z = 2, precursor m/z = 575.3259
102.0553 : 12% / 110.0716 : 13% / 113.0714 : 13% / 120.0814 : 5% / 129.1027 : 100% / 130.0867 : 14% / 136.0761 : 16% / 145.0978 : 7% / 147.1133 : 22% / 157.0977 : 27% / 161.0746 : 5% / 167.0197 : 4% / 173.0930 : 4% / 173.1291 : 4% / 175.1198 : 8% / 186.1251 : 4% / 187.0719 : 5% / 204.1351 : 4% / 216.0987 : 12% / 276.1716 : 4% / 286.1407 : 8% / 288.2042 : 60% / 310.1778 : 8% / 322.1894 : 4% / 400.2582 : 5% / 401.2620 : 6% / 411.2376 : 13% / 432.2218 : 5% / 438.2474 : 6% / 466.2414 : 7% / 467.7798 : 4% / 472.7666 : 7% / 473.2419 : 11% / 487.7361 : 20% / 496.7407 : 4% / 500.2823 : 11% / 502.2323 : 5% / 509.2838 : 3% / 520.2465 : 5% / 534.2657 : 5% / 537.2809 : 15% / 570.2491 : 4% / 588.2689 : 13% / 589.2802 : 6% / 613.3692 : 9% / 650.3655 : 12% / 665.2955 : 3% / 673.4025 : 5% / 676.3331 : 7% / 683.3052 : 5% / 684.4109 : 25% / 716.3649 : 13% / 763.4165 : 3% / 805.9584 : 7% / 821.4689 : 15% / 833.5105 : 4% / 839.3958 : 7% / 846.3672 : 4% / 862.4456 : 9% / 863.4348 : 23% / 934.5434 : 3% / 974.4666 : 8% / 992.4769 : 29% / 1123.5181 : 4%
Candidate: TNLHAIPDIR
Chance of being right: 0.99
Calculated monoisotopic mass: 1148.6302 Da
Mass error: +6.1 ppm
Matched intensity: 32%
Bond coverage: 7 of 9
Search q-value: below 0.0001
From protein: HDIG domain protein (DVU_1882, Q72AV8)
Location: 152-161
Organism: Nitratidesulfovibrio vulgaris
Order not shown by the fragments: T1-N2, P7-D8
Assignments: H immonium at 110.0716; y1 at 175.1198; b2 at 216.0987; y2 at 288.2042; int. LHA at 322.1894; y7^2 at 411.2376; a4 at 438.2474; b4 at 466.2414; y8^2 at 467.7798; y4 at 500.2823; a5 at 509.2838; b5 at 537.2809; y5 at 613.3692; b6 at 650.3655; y6 at 684.4109; y7 at 821.4689; b8 at 862.4456; y8 at 934.5434

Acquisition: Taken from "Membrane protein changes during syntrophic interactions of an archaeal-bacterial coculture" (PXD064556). The study's record names Nitratidesulfovibrio vulgaris str. Hildenborough and Methanococcus maripaludis S2. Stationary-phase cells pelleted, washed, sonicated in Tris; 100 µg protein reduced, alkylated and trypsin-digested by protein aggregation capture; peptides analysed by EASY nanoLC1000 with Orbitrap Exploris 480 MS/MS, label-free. Experimental condition: material: whole cells; medium: CCMA medium, anaerobic, 37 °C; time: stationary phase. Enzymatic digestion was performed using trypsin. Acquisition details: instrument Orbitrap Exploris 480, fragmentation HCD.